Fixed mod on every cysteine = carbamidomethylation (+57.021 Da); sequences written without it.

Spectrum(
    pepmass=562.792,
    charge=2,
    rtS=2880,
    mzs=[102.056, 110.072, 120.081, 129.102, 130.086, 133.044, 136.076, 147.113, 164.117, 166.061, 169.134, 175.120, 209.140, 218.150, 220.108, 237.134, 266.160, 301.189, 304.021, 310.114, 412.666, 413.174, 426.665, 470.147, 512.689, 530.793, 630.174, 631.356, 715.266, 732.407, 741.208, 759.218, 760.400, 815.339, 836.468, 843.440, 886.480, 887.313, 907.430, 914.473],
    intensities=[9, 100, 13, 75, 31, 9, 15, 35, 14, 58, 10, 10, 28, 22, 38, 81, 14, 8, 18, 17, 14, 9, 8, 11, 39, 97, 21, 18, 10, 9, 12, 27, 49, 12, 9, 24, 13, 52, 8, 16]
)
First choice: VRDLFEM(+15.99)AK [99%]
Elemental formula: C49H81N13O15S
Calculated mass: 1123.5696 Da
Share of listed intensity explained: 39%
Source protein: ATP-dependent zinc metalloprotease FtsH (ftsH_2, A0AAI8ML69)
Residues whose order the peaks leave open: V1-F5
Peaks accounted for: 102.06 -> imm E | 120.08 -> imm F | 129.10 -> y1-H2O | 130.09 -> y1-NH3 | 147.11 -> y1 | 218.15 -> y2 | 301.19 -> y3-CH4SO | 530.79 -> precursor-CH4SO²⁺ | 631.36 -> b5 | 732.41 -> a6 | 760.40 -> b6 | 843.44 -> b7-CH4SO | 907.43 -> b7 | 914.47 -> b8-CH4SO

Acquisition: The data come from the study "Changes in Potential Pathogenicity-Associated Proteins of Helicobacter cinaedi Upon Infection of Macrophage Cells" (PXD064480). The sample derives from Helicobacter cinaedi CCUG 18818 = ATCC BAA-847. Experimental condition: strain: ATCC BAA-847. Enzymatic digestion was performed using trypsin. The instrument used was Q Exactive HF.